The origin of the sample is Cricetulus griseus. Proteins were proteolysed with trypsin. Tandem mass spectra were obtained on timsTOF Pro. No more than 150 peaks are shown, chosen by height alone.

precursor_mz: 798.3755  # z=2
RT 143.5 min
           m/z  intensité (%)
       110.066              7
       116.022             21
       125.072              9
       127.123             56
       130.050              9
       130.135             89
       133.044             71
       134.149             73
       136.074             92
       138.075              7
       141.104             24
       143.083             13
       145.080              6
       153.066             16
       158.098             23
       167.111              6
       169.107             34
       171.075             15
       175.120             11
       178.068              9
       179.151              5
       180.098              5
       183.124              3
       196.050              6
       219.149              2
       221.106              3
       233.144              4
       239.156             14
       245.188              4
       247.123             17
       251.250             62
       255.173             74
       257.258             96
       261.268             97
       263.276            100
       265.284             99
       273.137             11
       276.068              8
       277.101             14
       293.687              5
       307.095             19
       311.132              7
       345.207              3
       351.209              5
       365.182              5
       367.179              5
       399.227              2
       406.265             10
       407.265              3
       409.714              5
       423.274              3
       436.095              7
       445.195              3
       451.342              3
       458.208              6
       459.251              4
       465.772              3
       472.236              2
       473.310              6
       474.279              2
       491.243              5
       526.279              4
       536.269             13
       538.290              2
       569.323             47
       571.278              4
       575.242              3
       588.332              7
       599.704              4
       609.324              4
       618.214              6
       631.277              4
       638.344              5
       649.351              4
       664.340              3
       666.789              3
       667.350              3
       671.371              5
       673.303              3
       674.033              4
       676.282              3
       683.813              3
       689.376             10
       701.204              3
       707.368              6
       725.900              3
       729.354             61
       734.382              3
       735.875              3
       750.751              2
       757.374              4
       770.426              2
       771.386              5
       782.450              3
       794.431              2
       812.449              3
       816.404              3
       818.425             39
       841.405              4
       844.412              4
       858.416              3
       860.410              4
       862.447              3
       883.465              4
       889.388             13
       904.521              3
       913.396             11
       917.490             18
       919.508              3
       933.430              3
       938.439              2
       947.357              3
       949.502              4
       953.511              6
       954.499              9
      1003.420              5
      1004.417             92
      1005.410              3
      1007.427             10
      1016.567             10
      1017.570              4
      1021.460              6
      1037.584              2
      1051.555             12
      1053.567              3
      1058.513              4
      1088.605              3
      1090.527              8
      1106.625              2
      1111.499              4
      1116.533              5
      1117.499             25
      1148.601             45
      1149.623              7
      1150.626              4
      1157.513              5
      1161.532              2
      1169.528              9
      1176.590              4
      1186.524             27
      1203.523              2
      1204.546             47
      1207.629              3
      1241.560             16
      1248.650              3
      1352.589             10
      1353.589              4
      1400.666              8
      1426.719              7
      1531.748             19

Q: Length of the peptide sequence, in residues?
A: It has 10 residues.

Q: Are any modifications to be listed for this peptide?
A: Yes, it is modified: a TMTpro tag on the N-terminus, carbamidomethylation on C3, carbamidomethylation on C4 and oxidation on M8.

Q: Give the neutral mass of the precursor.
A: Subtract 1.00728 from the m/z and multiply the result by 2: 1594.736 Da.

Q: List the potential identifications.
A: (+304.21)-TYC(+57.02)C(+57.02)DLSM(+15.99)LI - 99%

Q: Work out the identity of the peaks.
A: [(245.188, "y2"), (707.368, "y6"), (406.265, "b1"), (569.323, "b2"), (729.354, "b3"), (889.388, "b4"), (1004.417, "b5"), (1117.499, "b6"), (1204.546, "b7"), (1186.524, "b7-18"), (436.095, "C(+57.02)C(+57.02)D internal"), (133.044, "Imm-C(cam)"), (136.074, "Imm-Y"), (127.123, "tag reporter"), (130.135, "tag reporter"), (134.149, "tag reporter"), (407.265, "b1 iso1")]

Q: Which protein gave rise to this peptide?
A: Mitochondrial carrier homolog 2 (Mtch2, A0A8C2N3N0), residues 294 to 303.